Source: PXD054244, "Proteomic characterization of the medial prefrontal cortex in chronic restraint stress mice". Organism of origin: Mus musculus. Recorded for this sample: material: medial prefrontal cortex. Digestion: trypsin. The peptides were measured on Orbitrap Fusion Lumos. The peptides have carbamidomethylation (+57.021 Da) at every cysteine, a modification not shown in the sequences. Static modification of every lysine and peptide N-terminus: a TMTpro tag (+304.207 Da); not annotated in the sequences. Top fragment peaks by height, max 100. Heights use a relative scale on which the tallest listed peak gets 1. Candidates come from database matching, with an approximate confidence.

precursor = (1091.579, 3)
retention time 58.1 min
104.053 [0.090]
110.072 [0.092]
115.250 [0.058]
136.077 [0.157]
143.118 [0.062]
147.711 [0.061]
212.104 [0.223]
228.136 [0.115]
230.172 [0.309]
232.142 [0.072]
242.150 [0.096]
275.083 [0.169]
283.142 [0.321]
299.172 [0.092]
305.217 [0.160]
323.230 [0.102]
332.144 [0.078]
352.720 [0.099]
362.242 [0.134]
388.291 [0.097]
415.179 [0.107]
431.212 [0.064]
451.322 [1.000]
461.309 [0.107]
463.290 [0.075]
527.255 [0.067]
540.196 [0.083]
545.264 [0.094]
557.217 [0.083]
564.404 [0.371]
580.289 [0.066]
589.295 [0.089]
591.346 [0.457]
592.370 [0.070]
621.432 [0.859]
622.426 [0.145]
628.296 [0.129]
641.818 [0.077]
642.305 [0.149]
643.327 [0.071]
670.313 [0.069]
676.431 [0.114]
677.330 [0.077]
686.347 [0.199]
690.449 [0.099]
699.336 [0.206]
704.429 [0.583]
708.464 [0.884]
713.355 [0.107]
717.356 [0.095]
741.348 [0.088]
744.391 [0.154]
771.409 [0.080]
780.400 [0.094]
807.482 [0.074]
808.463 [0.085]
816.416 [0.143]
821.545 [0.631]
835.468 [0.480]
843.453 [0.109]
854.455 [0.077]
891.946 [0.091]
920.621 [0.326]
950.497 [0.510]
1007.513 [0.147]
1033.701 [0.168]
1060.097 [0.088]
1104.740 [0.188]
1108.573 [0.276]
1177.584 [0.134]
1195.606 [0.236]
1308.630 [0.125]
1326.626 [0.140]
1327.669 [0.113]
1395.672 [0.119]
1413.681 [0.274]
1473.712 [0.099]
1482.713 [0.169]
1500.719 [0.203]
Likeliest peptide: GTQLMNGTSMSSPNACGGIALVLSGLK, probability 0.90
Theoretical neutral mass: 3271.7224 Da
Bond coverage: 13 of 26
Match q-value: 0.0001
Protein's organism: Mus musculus
Peak labels: 451.32: y1 | 564.40: y2 | 621.43: y3 | 708.46: y4 | 821.55: y5 | 920.62: y6 | 1033.70: y7 | 1104.74: y8 | 362.24: b1 | 463.29: b2 | 591.35: b3 | 704.43: b4 | 835.47: b5 | 690.45: y4-H2O | 1177.58: b9-NH3 | 1308.63: b10-NH3 | 1395.67: b11-NH3 | 1482.71: b12-NH3 | 807.48: a5 | 212.10: int(PN) | 228.14: int(GGI) | 242.15: int(QL) | 275.08: int(CGG) | 283.14: int(PNA) | 299.17: int(GGIA) | 557.22: int(PNACGG) | 104.05: M immonium | 305.22: tag ion